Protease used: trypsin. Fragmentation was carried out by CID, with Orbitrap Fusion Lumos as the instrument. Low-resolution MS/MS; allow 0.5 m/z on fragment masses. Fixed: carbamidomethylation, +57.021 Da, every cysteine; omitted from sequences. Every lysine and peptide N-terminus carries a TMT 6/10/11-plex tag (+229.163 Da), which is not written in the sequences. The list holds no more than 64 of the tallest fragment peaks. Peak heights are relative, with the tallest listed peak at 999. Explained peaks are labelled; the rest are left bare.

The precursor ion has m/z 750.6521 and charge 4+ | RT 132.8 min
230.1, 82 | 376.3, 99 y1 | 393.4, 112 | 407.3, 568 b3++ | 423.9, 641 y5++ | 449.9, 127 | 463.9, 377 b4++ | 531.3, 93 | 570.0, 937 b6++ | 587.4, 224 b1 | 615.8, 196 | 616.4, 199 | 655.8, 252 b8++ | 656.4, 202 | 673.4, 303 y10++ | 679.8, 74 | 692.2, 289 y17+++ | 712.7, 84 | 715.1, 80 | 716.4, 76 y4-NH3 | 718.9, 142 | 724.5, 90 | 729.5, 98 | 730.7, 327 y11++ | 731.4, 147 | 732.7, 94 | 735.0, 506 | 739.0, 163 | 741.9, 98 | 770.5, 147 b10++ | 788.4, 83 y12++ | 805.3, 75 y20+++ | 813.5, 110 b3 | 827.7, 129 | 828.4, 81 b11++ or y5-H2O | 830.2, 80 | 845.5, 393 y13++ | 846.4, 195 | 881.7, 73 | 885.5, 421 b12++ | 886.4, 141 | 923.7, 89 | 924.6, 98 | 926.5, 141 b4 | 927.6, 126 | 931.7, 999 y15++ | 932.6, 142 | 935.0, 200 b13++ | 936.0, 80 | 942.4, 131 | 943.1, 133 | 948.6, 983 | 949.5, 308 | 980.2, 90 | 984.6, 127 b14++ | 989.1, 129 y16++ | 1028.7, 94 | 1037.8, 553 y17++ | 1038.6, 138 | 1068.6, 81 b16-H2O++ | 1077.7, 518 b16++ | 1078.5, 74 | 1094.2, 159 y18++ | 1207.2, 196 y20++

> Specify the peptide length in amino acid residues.
Peptide length = 21 residues.

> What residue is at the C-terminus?
Lysine, symbol K.

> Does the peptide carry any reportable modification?
No, none to report.

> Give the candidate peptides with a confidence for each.
1) KPELPDGDNDDDVVADISNRK, probability 99%